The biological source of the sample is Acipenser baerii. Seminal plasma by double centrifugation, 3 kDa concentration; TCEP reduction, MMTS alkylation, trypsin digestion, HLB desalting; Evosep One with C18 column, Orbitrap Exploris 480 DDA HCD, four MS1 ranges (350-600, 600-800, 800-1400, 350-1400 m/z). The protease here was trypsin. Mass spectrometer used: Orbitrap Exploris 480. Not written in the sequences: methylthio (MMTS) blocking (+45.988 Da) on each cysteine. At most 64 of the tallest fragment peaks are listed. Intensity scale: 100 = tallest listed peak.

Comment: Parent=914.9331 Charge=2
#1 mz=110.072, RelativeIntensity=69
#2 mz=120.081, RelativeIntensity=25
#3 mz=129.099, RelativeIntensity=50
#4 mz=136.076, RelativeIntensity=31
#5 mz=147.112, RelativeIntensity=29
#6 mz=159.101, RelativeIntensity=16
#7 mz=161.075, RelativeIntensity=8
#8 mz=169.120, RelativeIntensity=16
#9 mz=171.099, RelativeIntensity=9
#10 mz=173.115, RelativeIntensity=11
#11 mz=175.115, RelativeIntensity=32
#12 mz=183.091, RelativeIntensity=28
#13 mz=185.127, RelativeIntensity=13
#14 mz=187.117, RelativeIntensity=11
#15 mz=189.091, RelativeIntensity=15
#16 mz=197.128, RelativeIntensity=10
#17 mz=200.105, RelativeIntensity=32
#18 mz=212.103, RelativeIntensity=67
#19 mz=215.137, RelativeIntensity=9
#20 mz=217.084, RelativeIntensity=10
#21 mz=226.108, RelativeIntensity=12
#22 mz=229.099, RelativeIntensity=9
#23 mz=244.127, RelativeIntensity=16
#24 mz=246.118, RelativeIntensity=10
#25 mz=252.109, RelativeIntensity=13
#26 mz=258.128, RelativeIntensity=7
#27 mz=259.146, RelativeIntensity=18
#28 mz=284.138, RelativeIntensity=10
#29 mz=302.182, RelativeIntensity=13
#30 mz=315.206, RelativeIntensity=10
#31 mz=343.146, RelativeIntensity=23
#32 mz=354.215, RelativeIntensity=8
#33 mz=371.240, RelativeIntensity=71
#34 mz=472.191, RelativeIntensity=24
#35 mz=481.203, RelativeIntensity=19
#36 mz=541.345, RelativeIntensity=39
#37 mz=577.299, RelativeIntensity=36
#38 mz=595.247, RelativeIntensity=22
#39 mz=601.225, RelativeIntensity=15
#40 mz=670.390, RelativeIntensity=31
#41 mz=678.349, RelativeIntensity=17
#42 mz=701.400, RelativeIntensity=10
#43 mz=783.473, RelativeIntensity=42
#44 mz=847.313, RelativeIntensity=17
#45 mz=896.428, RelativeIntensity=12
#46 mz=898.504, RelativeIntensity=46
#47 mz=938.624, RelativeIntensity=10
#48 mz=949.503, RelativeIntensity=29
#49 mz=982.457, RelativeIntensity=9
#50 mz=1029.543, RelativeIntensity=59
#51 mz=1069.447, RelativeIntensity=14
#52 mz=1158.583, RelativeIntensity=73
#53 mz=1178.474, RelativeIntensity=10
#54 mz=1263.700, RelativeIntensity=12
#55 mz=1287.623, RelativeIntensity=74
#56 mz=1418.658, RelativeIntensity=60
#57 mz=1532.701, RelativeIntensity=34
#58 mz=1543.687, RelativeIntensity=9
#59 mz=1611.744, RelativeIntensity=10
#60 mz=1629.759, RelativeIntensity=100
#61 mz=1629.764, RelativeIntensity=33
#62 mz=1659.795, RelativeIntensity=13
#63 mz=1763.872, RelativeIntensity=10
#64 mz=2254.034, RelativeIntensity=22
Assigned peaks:
- y(3)+ +PVR, 371.240
- y(5)+ +GI, 541.345
- y(6)+ +E, 670.390
- y(7)+ +I, 783.473
- y(8)+ +D, 898.504
- y(9)+ +M, 1029.543
- y(10)+ +E, 1158.583
- y(11)+ +E, 1287.623
- y(12)+ +M, 1418.658
- y(13)+ +N, 1532.701
- y(14)+ +P, 1629.759
- b(2)+ +AQ, 200.105
- y(3)-NH3+, 354.215
- y(14)-H2O+, 1611.744
- int PV, 197.128
- int PN, 212.103
- int PNM, 343.146
- int PNMEE, 601.225
Interpretation: AQPNMEEMDIEGIPVR (confident, 99%)
Calculated monoisotopic mass: 1827.8495 Da | Error: +1.2 ppm | Share of listed intensity explained: 49% | From protein: Zonadhesin (EOD39_17202, A0A444V3Z8) | Neutral mass: 1827.852 Da | Order not shown by the fragments: A1-Q2, G12-I13, P14-R16